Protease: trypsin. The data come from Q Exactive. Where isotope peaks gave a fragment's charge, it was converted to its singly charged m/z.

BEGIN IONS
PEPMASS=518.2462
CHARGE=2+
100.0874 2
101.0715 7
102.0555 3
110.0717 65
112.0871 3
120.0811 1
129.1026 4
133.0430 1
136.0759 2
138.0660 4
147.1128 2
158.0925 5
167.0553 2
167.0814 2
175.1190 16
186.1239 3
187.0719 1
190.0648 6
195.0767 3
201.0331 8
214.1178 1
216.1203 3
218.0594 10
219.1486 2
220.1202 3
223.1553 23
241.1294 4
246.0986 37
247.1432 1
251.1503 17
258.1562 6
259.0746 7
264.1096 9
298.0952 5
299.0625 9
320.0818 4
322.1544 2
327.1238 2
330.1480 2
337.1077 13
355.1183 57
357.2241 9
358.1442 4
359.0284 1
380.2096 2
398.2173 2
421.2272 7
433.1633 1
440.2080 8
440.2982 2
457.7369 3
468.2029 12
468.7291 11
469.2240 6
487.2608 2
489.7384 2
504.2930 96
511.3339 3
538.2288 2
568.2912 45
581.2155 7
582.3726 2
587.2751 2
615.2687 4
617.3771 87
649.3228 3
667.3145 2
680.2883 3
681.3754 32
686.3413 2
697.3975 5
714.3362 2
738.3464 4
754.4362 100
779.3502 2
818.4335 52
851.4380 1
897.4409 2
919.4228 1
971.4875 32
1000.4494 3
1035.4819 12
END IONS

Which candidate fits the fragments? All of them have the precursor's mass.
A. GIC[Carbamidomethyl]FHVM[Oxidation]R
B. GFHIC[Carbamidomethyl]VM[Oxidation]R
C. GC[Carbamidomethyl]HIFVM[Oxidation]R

Answer: C
Matching the b and y ions to the spectrum gives 6 for A, 6 for B and 12 for C.

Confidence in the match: 0.99
Identified fragments: y1 at 175.1190, y2 at 322.1544, y3 at 421.2272, y4 at 568.2912, y5 at 681.3754, y6 at 818.4335, y7(2+) at 489.7384, b2 at 218.0594, b3 at 355.1183, b4 at 468.2029, b5 at 615.2687, b6 at 714.3362, y1-17 at 158.0925, y2-64 at 258.1562, y3-64 at 357.2241, y4-64 at 504.2930, y5-64 at 617.3771, y6-64 at 754.4362, y7-64(2+) at 457.7369, b3-18 at 337.1077, a2 at 190.0648, a3 at 327.1238, a4 at 440.2080, a5 at 587.2751, a6 at 686.3413, precursor at 1035.4819, internal HIF at 398.2173, immonium H at 110.0717, immonium R-17 at 112.0871, immonium F at 120.0811, immonium C(cam) at 133.0430